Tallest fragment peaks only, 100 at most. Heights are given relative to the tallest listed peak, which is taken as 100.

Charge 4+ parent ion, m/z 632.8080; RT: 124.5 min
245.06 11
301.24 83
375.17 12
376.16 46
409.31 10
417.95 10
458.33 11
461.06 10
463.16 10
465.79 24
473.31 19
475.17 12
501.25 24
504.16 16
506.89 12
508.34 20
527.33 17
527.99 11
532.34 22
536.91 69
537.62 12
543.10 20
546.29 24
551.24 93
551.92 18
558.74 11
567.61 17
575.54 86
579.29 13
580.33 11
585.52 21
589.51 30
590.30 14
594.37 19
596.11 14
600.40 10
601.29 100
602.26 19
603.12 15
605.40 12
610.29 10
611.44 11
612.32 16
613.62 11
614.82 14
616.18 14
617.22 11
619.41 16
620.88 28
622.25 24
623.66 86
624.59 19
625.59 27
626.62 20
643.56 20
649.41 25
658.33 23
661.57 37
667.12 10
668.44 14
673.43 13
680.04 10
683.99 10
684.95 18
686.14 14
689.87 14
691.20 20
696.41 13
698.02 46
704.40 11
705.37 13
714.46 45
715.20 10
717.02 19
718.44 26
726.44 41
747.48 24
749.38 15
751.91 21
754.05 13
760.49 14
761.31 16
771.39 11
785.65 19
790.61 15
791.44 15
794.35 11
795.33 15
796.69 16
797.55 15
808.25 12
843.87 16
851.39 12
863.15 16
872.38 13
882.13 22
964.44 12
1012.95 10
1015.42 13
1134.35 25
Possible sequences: {"[Acetyl]-MDEQSQGMQGPPVPQFQPQK[TMT6plex]": 0.99}
Molecular formula: C106[13C]4H171N28[15N]O35S2; Explained intensity: 28%; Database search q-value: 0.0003; Protein match: Serine/threonine-protein kinase Nek7 (NEK7, Q8TDX7); Residues: 1-20; Protein's organism: Homo sapiens; Residues the ladder does not order: M1-E3, Q4-Q6, G7-M8, P11-V13, P14-Q17
Peak assignments:
376.16  y1
504.16  y2
601.29  y3
301.24  y3++
551.24  y7++
698.02  y10++
726.44  y11++
790.61  y12++
417.95  b3
761.31  b6
1134.35  b10
567.61  b10++
714.46  b13++
964.44  b17++
1012.95  b18++
616.18  b11++ or b5-NH3
602.26  y3 iso1

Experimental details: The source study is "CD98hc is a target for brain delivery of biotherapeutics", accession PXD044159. The sample is from Homo sapiens. Enzyme: trypsin. Measured on Orbitrap Fusion (CID). MS2 resolution: low (0.5 m/z tolerance).